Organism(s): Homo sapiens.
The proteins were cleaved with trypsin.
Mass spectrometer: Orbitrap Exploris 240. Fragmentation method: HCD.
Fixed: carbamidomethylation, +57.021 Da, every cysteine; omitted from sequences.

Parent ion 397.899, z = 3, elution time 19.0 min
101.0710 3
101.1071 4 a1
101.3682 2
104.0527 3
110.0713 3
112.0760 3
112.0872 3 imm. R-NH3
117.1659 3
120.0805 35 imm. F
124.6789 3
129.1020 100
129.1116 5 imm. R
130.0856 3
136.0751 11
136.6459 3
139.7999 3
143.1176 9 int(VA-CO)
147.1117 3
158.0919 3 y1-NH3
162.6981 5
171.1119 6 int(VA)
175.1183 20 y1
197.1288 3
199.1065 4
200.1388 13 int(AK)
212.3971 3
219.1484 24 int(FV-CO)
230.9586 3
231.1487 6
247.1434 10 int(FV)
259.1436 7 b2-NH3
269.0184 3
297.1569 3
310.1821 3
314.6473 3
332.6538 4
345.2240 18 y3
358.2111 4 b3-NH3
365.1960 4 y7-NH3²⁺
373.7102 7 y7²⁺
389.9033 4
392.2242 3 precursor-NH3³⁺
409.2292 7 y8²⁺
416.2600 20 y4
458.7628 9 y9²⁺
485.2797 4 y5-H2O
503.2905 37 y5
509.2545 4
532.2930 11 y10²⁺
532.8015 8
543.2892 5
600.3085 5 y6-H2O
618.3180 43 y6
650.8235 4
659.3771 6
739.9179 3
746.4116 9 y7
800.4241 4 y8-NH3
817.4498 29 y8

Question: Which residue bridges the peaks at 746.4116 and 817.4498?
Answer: Spacing 71.0382 -> alanine (A), residue mass 71.0371.

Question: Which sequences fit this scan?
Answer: KFVAKDSAGLR
Match probability: 0.99

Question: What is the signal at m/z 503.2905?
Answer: That peak, m/z 503.2905, is y5: the last 5 residues (SAGLR), charge 1+.

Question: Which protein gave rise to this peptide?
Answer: E3 ubiquitin-protein ligase MYCBP2 (MYCBP2, O75592), residues 2470 to 2480.

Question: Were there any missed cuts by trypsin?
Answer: 2 found, after K1 and K5.